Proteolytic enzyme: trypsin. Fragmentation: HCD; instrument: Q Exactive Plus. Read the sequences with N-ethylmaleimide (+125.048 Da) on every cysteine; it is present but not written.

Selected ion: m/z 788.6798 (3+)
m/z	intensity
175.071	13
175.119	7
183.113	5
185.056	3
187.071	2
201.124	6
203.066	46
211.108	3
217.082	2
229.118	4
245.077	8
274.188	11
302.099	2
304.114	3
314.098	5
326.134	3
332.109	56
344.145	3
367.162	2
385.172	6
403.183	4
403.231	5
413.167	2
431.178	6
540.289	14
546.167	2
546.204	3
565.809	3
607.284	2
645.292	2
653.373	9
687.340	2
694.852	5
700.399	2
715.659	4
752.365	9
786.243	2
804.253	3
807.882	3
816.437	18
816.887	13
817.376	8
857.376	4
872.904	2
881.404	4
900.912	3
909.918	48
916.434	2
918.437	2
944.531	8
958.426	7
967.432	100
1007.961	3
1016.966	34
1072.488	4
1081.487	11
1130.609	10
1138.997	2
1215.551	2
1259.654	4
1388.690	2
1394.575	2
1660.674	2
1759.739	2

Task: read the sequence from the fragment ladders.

The precursor is at m/z 788.6798, its charge is 3+, and its neutral mass is 2363.018 Da.

y ladder from the C-terminus, baseline water + proton = 19.018:
y1 175.119: +156.101 = R
y2 274.188: +99.069 = V
y3 403.231: +129.043 = E
y4 540.289: +137.058 = H
y5 653.373: +113.084 = L/I
y6 816.437: +163.064 = Y
y7 944.531: +128.094 = K
y8 1130.609: +186.078 = W
y9 1259.654: +129.045 = E
y10 1388.690: +129.036 = E
What remains between the final y ion and the whole peptide (MH+)? 975.33 = unidentified residues

b ions read from the N-terminal end; the starting point is a proton (1.007):
b2 203.066: +202.059 = possibly A + M, or D + S
b3 332.109: +129.043 = E
b4 431.178: +99.069 = V
b5 546.204: +115.026 = D

Across the two ladders, b 546.204 to the complement of y 1388.690: 430.14 = unidentified residues

Reading, N- to C-terminus: {202.059}EVD{430.14}EEWKYLHEVR (unresolved stretches are given as masses). Read L as L or I.

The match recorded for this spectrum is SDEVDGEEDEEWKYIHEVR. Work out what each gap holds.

202.059: SD, 202.059 by calculation
430.14: GEED, 430.134 by calculation
Calculated mass 2363.019 Da; observed 2363.018 Da.

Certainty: 0.99
Annotated peaks: a2 (175.071); y1 (175.119); b2-H2O (185.056); int(GE) (187.071); int(EV-CO) (201.124); b2 (203.066); int(EV-H2O) (211.108); int(DE-CO) (217.082); int(EV) (229.118); int(DE) (245.077); y2 (274.188); int(DGE) (302.099); a3 (304.114); b3-H2O (314.098); int(DEV-H2O) (326.134); b3 (332.109); int(DEV) (344.145); a4 (403.183); y3 (403.231); b4-H2O (413.167); b4 (431.178); y4 (540.289); b5 (546.204); y8^2 (565.809); int(EWKY) (607.284); y5 (653.373); y10^2 (694.852); y11^2 (752.365); y12-H2O^2 (807.882); y6 (816.437); y12^2 (816.887); y13^2 (881.404); y14-H2O^2 (900.912); y14^2 (909.918); y7 (944.531); y15-H2O^2 (958.426); y15^2 (967.432); y16-H2O^2 (1007.961); y16^2 (1016.966); y17-H2O^2 (1072.488); y17^2 (1081.487); y8 (1130.609); y18^2 (1138.997); y9 (1259.654); y10 (1388.690)